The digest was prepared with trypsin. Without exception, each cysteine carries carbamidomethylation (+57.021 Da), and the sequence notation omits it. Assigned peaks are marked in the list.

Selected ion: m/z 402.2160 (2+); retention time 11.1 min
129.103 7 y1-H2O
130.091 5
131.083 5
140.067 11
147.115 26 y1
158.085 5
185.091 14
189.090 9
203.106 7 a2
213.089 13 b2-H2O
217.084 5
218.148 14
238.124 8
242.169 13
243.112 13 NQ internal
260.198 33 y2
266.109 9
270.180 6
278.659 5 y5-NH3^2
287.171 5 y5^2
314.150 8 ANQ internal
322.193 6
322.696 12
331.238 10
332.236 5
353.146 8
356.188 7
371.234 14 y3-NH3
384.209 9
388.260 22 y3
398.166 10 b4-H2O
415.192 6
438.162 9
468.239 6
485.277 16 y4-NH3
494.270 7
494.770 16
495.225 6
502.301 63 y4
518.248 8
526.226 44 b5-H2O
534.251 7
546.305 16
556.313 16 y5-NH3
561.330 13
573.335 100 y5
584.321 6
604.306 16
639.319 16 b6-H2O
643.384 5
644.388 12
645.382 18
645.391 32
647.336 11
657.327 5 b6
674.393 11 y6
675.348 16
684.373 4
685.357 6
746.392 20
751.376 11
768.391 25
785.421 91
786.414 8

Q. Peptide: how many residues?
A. Residue count: 7.

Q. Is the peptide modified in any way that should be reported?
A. No modifications to list.

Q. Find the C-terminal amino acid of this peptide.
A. K, that is, lysine.

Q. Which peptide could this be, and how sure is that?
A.
1. ETANQLK 99%

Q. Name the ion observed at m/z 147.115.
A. It is y1 at m/z 147.115: the last residue (K), charge 1+.

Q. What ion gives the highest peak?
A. Ion: y5. m/z: 573.335. Corresponds to the last 5 residues (ANQLK), charge 1+.

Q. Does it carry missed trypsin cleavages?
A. None.